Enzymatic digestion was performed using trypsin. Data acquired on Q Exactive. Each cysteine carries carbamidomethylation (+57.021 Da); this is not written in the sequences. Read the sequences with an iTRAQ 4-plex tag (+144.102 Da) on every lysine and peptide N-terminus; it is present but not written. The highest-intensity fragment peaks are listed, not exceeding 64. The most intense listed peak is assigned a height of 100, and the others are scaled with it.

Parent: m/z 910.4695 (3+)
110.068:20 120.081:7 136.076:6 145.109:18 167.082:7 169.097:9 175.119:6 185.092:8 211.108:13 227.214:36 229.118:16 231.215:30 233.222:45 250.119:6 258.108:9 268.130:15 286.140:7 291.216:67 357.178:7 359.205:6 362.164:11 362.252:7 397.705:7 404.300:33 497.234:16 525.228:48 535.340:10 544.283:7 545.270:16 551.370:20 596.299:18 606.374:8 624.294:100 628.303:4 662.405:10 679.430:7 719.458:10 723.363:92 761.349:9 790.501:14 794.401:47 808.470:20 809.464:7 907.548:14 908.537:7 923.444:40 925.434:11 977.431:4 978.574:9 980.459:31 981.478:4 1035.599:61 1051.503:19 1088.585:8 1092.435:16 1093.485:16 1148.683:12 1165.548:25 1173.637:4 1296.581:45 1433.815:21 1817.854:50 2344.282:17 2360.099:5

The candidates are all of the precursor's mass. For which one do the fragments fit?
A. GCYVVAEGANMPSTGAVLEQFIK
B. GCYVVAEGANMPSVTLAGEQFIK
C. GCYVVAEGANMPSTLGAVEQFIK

(C)

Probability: 99%
Fragment annotation: 120.08 (immonium F), 136.08 (immonium Y), 145.11 (tag ion), 167.08 (internal PS-H2O), 185.09 (internal PS), 211.11 (internal VE-H2O), 229.12 (internal VE), 258.11 (internal EQ), 268.13 (internal PST-H2O), 286.14 (internal PST), 291.22 (y1), 357.18 (internal VEQ), 362.16 (b2), 404.30 (y2), 497.23 (a3), 525.23 (b3), 551.37 (y3), 596.30 (a4), 624.29 (b4), 662.41 (y4-NH3), 679.43 (y4), 723.36 (b5), 794.40 (b6), 808.47 (y5), 907.55 (y6), 923.44 (b7), 978.57 (y7), 980.46 (b8), 1035.60 (y8), 1051.50 (b9), 1148.68 (y9), 1165.55 (b10), 1296.58 (b11), 1433.82 (y12)